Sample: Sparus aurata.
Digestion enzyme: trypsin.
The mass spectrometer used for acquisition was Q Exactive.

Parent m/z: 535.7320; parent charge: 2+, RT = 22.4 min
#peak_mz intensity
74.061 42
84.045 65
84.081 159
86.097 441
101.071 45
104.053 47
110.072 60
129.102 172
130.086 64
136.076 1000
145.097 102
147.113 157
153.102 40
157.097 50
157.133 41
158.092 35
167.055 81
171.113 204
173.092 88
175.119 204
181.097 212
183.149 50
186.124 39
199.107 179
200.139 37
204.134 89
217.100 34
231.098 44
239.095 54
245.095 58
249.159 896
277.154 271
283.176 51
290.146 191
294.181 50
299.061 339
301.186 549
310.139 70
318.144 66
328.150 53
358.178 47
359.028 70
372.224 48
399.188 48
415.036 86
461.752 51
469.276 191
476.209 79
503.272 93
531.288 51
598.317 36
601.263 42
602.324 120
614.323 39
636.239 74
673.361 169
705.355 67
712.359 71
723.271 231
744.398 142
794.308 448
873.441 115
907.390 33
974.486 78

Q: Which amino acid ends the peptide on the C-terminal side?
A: That is arginine (R).

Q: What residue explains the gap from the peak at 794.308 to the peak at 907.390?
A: Gap: 113.082 | Match: leucine or isoleucine (L/I) | Residue mass: 113.084

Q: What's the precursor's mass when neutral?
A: 1069.449 Da, which is the difference m/z − 1.00728 multiplied by 2.

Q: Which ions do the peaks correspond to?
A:
175.119	y1 +R
290.146	y2 +D
476.209	y4 +AD
636.239	y5 +C[Carbamidomethyl]
723.271	y6 +S
794.308	y7 +A
907.390	y8 +L
277.154	b2 +YL
158.092	y1-NH3
249.159	a2
86.097	imm L/I
136.076	imm Y

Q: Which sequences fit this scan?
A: YLASC[Carbamidomethyl]ADDR 0.99

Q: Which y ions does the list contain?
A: y1, y2, y4, y5, y6, y7 and y8.